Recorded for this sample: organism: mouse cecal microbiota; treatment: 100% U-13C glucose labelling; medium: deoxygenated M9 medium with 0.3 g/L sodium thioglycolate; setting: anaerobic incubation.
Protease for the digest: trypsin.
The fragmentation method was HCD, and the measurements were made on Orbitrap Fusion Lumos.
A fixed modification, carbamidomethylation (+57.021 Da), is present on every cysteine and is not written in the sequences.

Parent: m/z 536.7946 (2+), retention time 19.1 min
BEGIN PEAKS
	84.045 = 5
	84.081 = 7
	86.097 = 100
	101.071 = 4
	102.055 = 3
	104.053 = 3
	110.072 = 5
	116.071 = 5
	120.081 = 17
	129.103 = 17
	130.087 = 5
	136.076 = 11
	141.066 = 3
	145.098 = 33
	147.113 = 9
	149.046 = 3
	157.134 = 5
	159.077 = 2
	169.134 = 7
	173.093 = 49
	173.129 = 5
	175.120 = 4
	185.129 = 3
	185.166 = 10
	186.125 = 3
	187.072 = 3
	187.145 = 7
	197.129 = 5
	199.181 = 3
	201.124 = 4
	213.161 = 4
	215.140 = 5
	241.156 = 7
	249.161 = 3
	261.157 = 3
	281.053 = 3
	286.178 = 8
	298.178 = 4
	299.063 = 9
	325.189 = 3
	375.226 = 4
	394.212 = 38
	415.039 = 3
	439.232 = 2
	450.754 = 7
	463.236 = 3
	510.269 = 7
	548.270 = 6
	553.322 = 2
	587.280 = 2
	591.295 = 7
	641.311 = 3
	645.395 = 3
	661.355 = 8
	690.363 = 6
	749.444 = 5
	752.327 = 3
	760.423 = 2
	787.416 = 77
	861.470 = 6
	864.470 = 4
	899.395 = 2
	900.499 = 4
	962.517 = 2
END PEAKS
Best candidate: TAIPVQNAMK
Estimated confidence: near certain
PTMs: none | Calculated monoisotopic mass: 1071.5747 Da | Precursor error: -0.0 ppm | Share of listed intensity explained: 70% | Bond coverage: 6 of 9 | Neutral mass: 1071.575 Da
Fragment assignments:
m/z 84.045: immonium Q-NH3
m/z 84.081: immonium K-NH3
m/z 86.097: immonium L/I
m/z 101.071: immonium Q
m/z 104.053: immonium M
m/z 129.103: y1-H2O+
m/z 130.087: y1-NH3+
m/z 145.098: a2+
m/z 147.113: y1+
m/z 157.134: int(AI-CO)
m/z 169.134: int(PV-CO)
m/z 173.093: b2+
m/z 185.129: int(AI)
m/z 197.129: int(PV)
m/z 286.178: b3+
m/z 325.189: int(PVQ)
m/z 394.212: y7++
m/z 439.232: int(PVQN)
m/z 450.754: y8++
m/z 463.236: y4+
m/z 510.269: int(PVQNA)
m/z 591.295: y5+
m/z 641.311: int(PVQNAM)
m/z 690.363: y6+
m/z 787.416: y7+
m/z 900.499: y8+